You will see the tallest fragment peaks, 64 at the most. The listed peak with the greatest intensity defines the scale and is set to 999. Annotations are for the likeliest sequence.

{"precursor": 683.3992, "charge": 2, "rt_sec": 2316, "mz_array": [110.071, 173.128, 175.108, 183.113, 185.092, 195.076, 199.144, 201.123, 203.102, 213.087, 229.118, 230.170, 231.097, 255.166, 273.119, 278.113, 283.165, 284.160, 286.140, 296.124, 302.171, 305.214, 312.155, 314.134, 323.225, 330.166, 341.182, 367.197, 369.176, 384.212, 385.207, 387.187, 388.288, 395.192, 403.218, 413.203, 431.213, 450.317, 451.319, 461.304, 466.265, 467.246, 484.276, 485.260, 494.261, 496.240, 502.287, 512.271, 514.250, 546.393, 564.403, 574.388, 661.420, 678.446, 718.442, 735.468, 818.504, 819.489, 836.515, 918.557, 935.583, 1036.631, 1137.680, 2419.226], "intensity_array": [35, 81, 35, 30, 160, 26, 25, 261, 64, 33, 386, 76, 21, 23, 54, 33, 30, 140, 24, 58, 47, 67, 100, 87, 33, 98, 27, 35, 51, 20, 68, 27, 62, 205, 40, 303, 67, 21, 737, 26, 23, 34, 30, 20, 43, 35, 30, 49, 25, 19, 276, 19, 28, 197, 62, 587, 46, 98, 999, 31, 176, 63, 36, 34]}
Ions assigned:
- 451.319: y1 +K[+304.2071]
- 564.403: y2 +I
- 678.446: y3 +N
- 735.468: y4 +G
- 836.515: y5 +T
- 935.583: y6 +V
- 1036.631: y7 +T
- 1137.680: y8 +T
- 229.118: b2 +VE
- 330.166: b3 +T
- 431.213: b4 +T
- 546.393: y2-H2O
- 661.420: y3-NH3
- 718.442: y4-NH3
- 818.504: y5-H2O
- 819.489: y5-NH3
- 918.557: y6-NH3
- 312.155: b3-H2O
- 413.203: b4-H2O
- 512.271: b5-H2O
- 201.123: a2
- 302.171: a3
- 403.218: a4
- 175.108: internal TT-CO
- 185.092: internal TT-H2O
- 203.102: internal TT
- 213.087: internal ET-H2O
- 231.097: internal ET
- 273.119: internal TGN
- 305.214: whole tag
Likeliest peptide: VETTVTGNIK[+304.2071]
Reliability: almost certain
PTMs: a TMTpro tag on K10
Molecular formula: C53[13C]7H105N13[15N]2O20
Mass error: +0.2 ppm
Explained intensity: 77%
Bond coverage: 8 of 9
Protein: G protein-regulated inducer of neurite outgrowth 1 (Gprin1, A0A8I6AJM0)
Protein positions: 391-400

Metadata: Sample organism: Rattus norvegicus. Enzyme: trypsin. Spectra from Q Exactive HF.